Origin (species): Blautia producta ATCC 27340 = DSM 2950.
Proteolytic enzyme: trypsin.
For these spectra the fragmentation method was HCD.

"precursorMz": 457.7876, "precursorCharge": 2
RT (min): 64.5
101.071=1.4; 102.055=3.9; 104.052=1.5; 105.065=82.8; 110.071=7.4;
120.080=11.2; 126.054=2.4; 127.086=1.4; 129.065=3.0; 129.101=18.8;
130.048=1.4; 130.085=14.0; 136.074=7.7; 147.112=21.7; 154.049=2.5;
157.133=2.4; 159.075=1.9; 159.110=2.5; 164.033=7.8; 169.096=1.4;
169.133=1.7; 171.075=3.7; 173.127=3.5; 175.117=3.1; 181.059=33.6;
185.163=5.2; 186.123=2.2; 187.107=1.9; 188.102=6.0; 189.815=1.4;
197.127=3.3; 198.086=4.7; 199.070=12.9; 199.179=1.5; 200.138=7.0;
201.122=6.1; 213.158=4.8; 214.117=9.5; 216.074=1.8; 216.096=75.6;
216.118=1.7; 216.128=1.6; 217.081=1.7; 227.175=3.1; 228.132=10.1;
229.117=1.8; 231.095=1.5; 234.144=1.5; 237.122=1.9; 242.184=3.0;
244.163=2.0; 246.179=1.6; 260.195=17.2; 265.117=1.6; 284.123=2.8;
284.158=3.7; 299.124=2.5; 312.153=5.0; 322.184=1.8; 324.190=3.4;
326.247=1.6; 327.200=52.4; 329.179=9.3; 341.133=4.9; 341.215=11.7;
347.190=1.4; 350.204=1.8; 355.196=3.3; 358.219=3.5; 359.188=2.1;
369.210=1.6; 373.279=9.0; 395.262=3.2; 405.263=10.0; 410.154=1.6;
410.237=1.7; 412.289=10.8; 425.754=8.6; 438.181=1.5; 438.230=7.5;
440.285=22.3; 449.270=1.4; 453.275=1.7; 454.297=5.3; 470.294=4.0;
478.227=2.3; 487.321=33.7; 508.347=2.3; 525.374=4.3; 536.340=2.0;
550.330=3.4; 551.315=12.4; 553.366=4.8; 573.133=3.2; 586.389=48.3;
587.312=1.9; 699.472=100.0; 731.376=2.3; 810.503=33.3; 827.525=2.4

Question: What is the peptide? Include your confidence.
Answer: SQLVNLLK
Probability: 99%

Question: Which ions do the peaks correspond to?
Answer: 699.472: y6 | 216.096: b2 | 327.200: int LVN | 586.389: y5 | 487.321: y4 | 810.503: y7-NH3 | 440.285: int LVNL | 147.112: y1 | 129.101: y1-H2O | 260.195: y2 | 130.085: y1-NH3 | 199.070: b2-NH3 | 341.215: int QLV | 228.132: int NL | 214.117: int VN | 329.179: b3 | 373.279: y3 | 200.138: int NL-CO | 188.102: a2 | 185.163: int LV-CO | 312.153: b3-NH3 | 213.158: int LV | 198.086: b2-H2O | 470.294: y4-NH3 | 227.175: int LL | 242.184: y2-H2O | 827.525: y7 | 186.123: int VN-CO | 244.163: y4²⁺ | 410.237: b4-H2O | 199.179: int LL-CO | 101.071: imm(Q) | 449.270: precursor-NH3²⁺

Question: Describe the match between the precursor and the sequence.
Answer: The theoretical m/z is 457.7871, which gives an error of +1.1 ppm.

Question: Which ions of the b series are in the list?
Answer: b2 and b3.